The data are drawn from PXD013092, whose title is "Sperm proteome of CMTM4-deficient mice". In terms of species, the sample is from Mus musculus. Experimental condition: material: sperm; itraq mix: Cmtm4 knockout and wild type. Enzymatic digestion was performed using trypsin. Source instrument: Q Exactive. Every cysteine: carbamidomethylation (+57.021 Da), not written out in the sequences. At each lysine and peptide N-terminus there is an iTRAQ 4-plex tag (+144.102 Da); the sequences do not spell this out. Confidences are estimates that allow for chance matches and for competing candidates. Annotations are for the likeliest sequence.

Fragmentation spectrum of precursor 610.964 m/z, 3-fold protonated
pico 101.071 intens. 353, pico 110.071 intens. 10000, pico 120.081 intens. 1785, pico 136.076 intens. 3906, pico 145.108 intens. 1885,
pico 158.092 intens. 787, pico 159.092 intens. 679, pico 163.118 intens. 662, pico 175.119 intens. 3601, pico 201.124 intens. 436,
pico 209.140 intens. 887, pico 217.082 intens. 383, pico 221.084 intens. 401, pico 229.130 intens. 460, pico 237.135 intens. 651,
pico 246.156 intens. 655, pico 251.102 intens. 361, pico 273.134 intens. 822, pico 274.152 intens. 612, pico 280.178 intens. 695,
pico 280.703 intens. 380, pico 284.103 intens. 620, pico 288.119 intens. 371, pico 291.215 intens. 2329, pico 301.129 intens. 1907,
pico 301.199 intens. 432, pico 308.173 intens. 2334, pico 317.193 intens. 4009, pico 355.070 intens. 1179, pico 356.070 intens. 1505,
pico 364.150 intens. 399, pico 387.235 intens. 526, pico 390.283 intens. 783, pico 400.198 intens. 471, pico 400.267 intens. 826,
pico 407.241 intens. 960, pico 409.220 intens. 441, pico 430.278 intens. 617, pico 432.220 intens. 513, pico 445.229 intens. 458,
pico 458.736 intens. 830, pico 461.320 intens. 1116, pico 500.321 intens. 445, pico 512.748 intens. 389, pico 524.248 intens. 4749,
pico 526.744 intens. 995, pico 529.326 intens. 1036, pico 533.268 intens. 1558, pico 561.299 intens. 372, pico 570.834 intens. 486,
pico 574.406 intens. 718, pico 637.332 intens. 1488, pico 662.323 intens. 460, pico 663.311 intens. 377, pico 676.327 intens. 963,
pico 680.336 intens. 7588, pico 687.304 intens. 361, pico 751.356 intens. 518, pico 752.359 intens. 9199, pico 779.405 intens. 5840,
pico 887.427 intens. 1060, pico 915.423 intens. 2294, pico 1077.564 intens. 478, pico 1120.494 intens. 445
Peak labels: y1 +R at 175.119 | y2 +A at 246.156 | y3 +A at 317.193 | y4 +D at 432.220 | y5 +T at 533.268 | y6 +F at 680.336 | y7 +V at 779.405 | y8 2+ +H at 458.736 | b1 +Y at 308.173 | b2 +T at 409.220 | b3 +D at 524.248 | b4 +I at 637.332 | b5 +D at 752.359 | b6 +Y at 915.423 | b7 2+ +H at 526.744 | y1-NH3 at 158.092 | y2-NH3 at 229.130 | y6-H2O at 662.323 | y6-NH3 at 663.311 | a1 at 280.178 | a6 at 887.427 | internal-HV-CO at 209.140 | internal-TD at 217.082 | internal-HV at 237.135 | internal-YH-CO at 273.134 | internal-TDA at 288.119 | internal-YH at 301.129 | internal-FTD at 364.150 | internal-YHV at 400.198 | H immonium at 110.071 | F immonium at 120.081 | Y immonium at 136.076 | cleaved tag at 145.108
Proposed peptide: YTDIDYHVFTDAAR
Estimated probability: 99%
Matched intensity: 77%; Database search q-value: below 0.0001; Protein: GPI alpha-1,4-mannosyltransferase I, catalytic subunit (Pigm, Q8C2R7); Taxon: Mus musculus